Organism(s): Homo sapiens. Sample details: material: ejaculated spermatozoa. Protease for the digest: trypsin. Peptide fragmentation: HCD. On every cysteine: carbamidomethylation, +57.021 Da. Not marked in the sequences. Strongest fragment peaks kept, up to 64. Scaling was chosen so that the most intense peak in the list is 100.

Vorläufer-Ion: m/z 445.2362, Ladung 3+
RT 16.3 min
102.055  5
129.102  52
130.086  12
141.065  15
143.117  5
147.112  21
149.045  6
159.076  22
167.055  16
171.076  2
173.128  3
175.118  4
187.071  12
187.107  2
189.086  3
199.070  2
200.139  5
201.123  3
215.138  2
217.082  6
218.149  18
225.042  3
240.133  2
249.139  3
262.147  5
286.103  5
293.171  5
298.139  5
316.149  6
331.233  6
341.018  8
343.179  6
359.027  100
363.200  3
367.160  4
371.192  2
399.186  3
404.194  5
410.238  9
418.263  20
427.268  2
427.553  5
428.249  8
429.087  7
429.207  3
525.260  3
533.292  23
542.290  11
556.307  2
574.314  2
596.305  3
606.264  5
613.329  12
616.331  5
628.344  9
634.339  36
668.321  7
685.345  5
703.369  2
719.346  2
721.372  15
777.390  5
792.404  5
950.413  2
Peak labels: Imm-E 102.055; y1-H2O 129.102; y1-NH3 130.086; y1 147.112; a2 159.076; internal ST-H2O 171.076; b2 187.071; internal ST 189.086; internal TD-H2O 199.070; y2-H2O 200.139; y2-NH3 201.123; internal TD 217.082; y2 218.149; b3-NH3 298.139; internal DSL 316.149; y3 331.233; b4-H2O 410.238; y4 418.263; internal KINA 427.268; b4 428.249; b5-NH3 525.260; y5 533.292; b5 542.290; y11²⁺ 574.314; b6-NH3 596.305; b6 613.329; y6-H2O 616.331; y6 634.339; y7 721.372; y8 792.404
Candidates:
#1 GEKINASTDSLAK | almost certain, 99%
PTMs: none
Elemental formula: C55H96N16O22
Calculated mass: 1332.6885 Da
Intensity explained: 56%
Cleavages seen: 10 of 12
Protein's organism: Homo sapiens
Residues whose order the peaks leave open: G1-E2, K3-I4